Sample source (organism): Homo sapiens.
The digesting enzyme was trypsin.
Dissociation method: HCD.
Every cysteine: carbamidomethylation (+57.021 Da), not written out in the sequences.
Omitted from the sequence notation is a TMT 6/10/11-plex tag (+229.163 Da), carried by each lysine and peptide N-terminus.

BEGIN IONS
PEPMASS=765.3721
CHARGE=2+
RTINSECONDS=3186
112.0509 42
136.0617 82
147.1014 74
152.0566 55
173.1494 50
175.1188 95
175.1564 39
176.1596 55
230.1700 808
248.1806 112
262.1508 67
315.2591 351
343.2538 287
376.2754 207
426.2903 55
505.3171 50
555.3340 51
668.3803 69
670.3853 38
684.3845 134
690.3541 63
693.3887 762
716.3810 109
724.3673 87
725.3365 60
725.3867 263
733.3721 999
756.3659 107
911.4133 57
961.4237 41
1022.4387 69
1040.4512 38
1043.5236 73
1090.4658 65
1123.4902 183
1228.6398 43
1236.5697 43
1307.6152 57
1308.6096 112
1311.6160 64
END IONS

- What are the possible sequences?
  IM(+15.99)EY(+79.97)YEK [0.95]

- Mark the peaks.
  230.1700 cleaved tag | 315.2591 a1 | 343.2538 b1 | 376.2754 y1 | 426.2903 b2-CH4SO | 505.3171 y2 | 555.3340 b3-CH4SO | 668.3803 y3 | 716.3810 parent-H3PO4++ | 733.3721 parent-CH4SO++ | 756.3659 parent-H2O++ | 911.4133 y4 | 961.4237 b5-CH4SO | 1022.4387 y5-H2O | 1040.4512 y5 | 1090.4658 b6-CH4SO | 1123.4902 y6-CH4SO

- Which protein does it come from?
  V-type proton ATPase subunit E 1 (ATP6V1E1, P36543), residues 53 to 59 (not unique: other genes encoding it, 1).

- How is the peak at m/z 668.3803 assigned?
  m/z: 668.3803 | Ion: y3 | Description: the last 3 residues (YEK), charge 1+